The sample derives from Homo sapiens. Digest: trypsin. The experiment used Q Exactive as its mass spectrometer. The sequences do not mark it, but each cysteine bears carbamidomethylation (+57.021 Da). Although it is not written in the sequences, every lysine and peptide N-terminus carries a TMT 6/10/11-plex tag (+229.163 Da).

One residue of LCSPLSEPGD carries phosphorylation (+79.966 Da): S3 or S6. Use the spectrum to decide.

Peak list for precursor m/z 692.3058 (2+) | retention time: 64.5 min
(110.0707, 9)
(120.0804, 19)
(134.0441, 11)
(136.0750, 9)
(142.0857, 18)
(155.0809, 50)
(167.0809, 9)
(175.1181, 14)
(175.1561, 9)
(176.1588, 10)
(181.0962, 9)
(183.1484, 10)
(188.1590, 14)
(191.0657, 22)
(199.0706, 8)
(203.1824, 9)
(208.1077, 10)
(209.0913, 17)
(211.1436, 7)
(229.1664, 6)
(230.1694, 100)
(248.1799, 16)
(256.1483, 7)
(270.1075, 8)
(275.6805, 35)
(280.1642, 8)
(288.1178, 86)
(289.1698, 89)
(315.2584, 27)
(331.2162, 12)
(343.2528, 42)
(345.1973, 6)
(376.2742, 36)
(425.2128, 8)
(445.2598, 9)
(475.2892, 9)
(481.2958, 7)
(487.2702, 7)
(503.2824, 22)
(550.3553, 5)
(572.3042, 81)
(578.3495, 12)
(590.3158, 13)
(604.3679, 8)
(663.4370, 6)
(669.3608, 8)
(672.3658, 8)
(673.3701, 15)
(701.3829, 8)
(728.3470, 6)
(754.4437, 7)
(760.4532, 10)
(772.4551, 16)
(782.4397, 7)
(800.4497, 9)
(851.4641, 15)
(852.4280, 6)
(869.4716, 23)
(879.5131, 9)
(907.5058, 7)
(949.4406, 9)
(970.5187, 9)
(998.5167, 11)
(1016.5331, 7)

It is S6, and not S3, that fits b3 at 590.3158 and b5 at 800.4497. Site assignment: S6 (LCSPLS[+79.9663]EPGD).

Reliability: 90%
Alternative assignments: LCS[+79.9663]PLSEPGD (5%)
Peak identities (best match): y1 (134.0441), y2 (191.0657), y3 (288.1178), b1 (343.2528), b2 (503.2824), b3 (590.3158), b5 (800.4497), y3-H2O (270.1075), b3-H2O (572.3042), b4-H2O (669.3608), b5-H2O (782.4397), b6-H3PO4 (869.4716), b6-H2O (949.4406), b7-H3PO4 (998.5167), a1 (315.2584), a2 (475.2892), a5 (772.4551), tag ion (230.1694)